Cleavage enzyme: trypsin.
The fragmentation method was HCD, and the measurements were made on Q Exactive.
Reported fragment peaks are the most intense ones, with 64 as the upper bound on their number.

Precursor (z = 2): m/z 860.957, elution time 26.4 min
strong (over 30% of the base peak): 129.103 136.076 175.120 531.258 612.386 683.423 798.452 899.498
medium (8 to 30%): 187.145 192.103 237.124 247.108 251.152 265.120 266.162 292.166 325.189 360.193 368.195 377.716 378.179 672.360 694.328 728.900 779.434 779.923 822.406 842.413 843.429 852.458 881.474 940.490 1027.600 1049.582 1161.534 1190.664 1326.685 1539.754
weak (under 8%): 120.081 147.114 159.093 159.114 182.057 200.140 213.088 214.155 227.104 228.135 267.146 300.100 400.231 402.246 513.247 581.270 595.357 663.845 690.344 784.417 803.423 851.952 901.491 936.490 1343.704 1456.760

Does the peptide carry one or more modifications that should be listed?
Reportable modification: yes; oxidation on H4.

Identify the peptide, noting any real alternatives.
1) YTLH(+15.99)YKTDAPLNIR	90%

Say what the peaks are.
136.076 = immonium Y; 175.120 = y1; 200.140 = int. LN-CO; 228.135 = int. LN; 237.124 = a2; 247.108 = b2-H2O; 265.120 = b2; 267.146 = int. LH(+15.99); 292.166 = int. YK; 325.189 = int. PLN; 360.193 = b3-H2O; 368.195 = int. TLH(+15.99); 402.246 = y3; 513.247 = b4-H2O; 531.258 = b4; 595.357 = y5-NH3; 612.386 = y5; 663.845 = y11-NH3 2+; 672.360 = y11 2+; 683.423 = y6; 694.328 = b5; 728.900 = y12 2+; 779.434 = y13 2+; 798.452 = y7; 851.952 = precursor-H2O 2+; 852.458 = precursor-NH3 2+; 899.498 = y8; 1027.600 = y9; 1190.664 = y10; 1326.685 = y11-NH3; 1343.704 = y11

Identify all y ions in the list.
y1, y3, y5, y6, y7, y8, y9, y10, y11, y12 and y13.